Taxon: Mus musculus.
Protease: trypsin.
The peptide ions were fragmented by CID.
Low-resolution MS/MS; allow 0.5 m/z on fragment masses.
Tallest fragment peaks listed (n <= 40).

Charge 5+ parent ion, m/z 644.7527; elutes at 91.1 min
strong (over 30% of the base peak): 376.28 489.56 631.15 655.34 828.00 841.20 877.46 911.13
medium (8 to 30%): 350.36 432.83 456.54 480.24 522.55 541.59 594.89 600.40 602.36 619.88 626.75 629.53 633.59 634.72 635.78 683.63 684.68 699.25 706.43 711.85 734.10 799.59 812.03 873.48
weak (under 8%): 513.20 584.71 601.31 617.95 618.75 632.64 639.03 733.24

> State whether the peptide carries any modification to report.
Affirmative: a TMT 6/10/11-plex tag on the N-terminus and a TMT 6/10/11-plex tag on K25.

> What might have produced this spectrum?
* [+229.1629]-TTVAYHEAGHAVVGWFLEHADPLLK[+229.1629] (0.99)

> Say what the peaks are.
350.36 y4++ | 376.28 y1+ | 489.56 y2+ or b12+++ | 513.20 b3-H2O+ | 602.36 y3+ or b4+ | 684.68 b11++ or b17-H2O+++ | 699.25 y4+ | 706.43 y10++ | 734.10 b12++ | 799.59 y11++ | 812.03 b14++ | 828.00 y12++ | 841.20 b21+++ | 873.48 y21+++ or b22+++ | 877.46 y13++ | 911.13 b23+++

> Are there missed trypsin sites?
Zero missed sites.

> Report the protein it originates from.
Mitochondrial inner membrane m-AAA protease component AFG3L1 (Afg3l1, Q920A7), residues 561 to 585.

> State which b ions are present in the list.
b12, b14, b21 and b23.

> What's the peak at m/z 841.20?
The signal at m/z 841.20 is annotated b21+++: the first 21 residues (TTVAYHEAGHAVVGWFLEHAD), charge 3+.